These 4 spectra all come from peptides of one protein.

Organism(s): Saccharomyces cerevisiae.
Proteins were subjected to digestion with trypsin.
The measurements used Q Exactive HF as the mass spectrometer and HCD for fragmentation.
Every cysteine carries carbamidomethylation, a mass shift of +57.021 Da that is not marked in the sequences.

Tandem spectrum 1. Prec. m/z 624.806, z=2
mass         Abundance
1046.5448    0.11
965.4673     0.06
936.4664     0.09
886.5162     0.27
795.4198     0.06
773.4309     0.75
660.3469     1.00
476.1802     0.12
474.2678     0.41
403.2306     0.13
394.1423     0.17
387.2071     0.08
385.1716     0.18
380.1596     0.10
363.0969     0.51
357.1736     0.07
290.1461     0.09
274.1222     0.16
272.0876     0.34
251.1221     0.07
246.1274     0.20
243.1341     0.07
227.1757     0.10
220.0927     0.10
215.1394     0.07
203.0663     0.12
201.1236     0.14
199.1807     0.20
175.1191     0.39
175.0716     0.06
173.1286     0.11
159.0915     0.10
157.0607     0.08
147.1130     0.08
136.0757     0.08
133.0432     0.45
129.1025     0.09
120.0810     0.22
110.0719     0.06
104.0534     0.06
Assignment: SDCLLWALDR, near certain, 99%
Fragment ions: 175.1191 -> y1, 290.1461 -> y2, 403.2306 -> y3, 474.2678 -> y4, 660.3469 -> y5, 773.4309 -> y6, 886.5162 -> y7, 1046.5448 -> y8, 203.0663 -> b2, 363.0969 -> b3, 476.1802 -> b4, 175.0716 -> a2, 199.1807 -> int LL-28, 227.1757 -> int LL, 246.1274 -> int CL-28, 274.1222 -> int CL, 387.2071 -> int CLL, 133.0432 -> imm(C(cam)), 159.0915 -> imm(W)

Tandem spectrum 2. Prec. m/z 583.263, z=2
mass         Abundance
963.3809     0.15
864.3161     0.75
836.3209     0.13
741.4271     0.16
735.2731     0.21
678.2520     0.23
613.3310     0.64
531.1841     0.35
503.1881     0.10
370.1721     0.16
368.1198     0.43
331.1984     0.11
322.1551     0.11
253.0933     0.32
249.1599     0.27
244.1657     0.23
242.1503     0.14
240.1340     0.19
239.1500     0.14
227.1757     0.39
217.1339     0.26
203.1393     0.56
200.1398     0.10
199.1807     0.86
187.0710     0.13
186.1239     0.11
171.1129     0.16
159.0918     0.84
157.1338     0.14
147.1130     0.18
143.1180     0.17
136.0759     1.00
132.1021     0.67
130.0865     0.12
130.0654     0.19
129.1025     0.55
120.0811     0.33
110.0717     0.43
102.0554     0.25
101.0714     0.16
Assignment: DHDYFGEVAL, near certain, 99%
Fragment ions: 132.1021 -> y1, 203.1393 -> y2, 253.0933 -> b2, 368.1198 -> b3, 531.1841 -> b4, 678.2520 -> b5, 735.2731 -> b6, 864.3161 -> b7, 963.3809 -> b8, 503.1881 -> a4, 836.3209 -> a7, 143.1180 -> int VA-28, 171.1129 -> int VA, 187.0710 -> int GE, 102.0554 -> imm(E), 110.0717 -> imm(H), 120.0811 -> imm(F), 136.0759 -> imm(Y)

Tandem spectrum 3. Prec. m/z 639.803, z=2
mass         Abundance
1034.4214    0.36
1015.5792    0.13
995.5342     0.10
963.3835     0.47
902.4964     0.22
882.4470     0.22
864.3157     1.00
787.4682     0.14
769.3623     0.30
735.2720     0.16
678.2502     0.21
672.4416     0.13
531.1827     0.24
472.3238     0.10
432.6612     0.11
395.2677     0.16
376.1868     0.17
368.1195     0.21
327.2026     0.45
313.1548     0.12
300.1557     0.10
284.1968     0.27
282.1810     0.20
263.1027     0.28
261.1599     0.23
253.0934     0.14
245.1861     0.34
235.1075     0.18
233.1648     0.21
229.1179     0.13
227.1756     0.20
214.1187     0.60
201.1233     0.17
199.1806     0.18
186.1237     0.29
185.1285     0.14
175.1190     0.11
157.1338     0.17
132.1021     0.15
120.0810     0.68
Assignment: DHDYFGEVALL, near certain, 99%
Fragment ions: 132.1021 -> y1, 245.1861 -> y2, 253.0934 -> b2, 368.1195 -> b3, 531.1827 -> b4, 678.2502 -> b5, 735.2720 -> b6, 864.3157 -> b7, 432.6612 -> b7^2, 963.3835 -> b8, 1034.4214 -> b9, 227.1756 -> y2-18, 157.1338 -> int AL-28, 185.1285 -> int AL, 201.1233 -> int EV-28, 229.1179 -> int EV, 284.1968 -> int VAL, 300.1557 -> int EVA, 120.0810 -> imm(F)

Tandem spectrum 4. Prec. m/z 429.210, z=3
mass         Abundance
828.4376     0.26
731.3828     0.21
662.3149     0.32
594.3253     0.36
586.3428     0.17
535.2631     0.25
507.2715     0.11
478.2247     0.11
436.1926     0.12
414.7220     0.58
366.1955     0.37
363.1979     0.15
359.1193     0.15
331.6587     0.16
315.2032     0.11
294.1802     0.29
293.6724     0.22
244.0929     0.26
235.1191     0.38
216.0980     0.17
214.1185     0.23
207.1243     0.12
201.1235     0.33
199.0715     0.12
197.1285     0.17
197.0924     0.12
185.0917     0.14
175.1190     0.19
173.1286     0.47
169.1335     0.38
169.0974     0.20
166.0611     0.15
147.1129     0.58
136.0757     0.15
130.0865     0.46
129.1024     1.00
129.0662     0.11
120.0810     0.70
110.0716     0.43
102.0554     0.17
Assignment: VNEDPHSNVFK, near certain, 99%
Fragment ions: 147.1129 -> y1, 294.1802 -> y2, 197.1285 -> y3^2, 594.3253 -> y5, 731.3828 -> y6, 366.1955 -> y6^2, 828.4376 -> y7, 414.7220 -> y7^2, 214.1185 -> b2, 129.1024 -> y1-18, 130.0865 -> y1-17, 197.0924 -> b2-17, 207.1243 -> int PH-28, 216.0980 -> int NE-28, 235.1191 -> int PH, 244.0929 -> int NE, 359.1193 -> int NED, 436.1926 -> int PHSN, 535.2631 -> int PHSNV, 102.0554 -> imm(E), 110.0716 -> imm(H), 120.0810 -> imm(F)

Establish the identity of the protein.
cAMP-dependent protein kinase regulatory subunit (BCY1, P07278).

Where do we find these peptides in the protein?
VNEDPHSNVFK (92-102), SDCLLWALDR (266-275), DHDYFGEVAL (362-371), DHDYFGEVALL (362-372).

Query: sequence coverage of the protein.
8% (32 of 416 residues).